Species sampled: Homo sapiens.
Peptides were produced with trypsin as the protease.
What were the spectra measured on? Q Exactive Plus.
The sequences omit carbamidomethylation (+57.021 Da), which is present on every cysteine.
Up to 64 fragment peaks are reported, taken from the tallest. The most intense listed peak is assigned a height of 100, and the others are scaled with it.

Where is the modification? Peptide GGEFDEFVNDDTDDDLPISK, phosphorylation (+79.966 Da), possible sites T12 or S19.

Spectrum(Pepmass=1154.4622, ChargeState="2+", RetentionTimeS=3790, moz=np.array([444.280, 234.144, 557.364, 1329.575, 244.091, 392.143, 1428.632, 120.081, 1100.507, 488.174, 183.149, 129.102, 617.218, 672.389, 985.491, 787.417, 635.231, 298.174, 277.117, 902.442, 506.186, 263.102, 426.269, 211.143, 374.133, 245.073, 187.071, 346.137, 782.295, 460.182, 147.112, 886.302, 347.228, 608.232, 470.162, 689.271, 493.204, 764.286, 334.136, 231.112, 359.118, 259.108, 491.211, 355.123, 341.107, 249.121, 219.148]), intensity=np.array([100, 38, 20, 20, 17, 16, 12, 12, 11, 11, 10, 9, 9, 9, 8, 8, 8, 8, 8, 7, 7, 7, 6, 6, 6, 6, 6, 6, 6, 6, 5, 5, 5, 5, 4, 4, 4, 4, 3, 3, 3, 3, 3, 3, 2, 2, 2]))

The modification is assigned to T12: GGEFDEFVNDDT(ph)DDDLPISK. y2+ at 234.144, y4+ at 444.280 and y5+ at 557.364: consistent with T12, not with S19.

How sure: 98%
Fragment matches: y1+ (147.112) | y2+ (234.144) | y3+ (347.228) | y4+ (444.280) | y5+ (557.364) | y6+ (672.389) | y7+ (787.417) | y8+ (902.442) | b3+ (244.091) | b5+ (506.186) | b6+ (635.231) | b7+ (782.295) | y1-H2O+ (129.102) | y4-H2O+ (426.269) | y10-H3PO4+ (1100.507) | y12-H3PO4+ (1329.575) | y13-H3PO4+ (1428.632) | b5-H2O+ (488.174) | b6-H2O+ (617.218) | b7-H2O+ (764.286) | internal-LP-CO (183.149) | internal-GE (187.071) | internal-LP (211.143) | internal-EF-CO (249.121) | internal-EF-H2O (259.108) | internal-FD (263.102) | internal-EF (277.117) | internal-PIS (298.174) | internal-GEF (334.136) | internal-EFD-H2O (374.133) | internal-EFD (392.143) | internal-DEFV (491.211) | F immonium (120.081)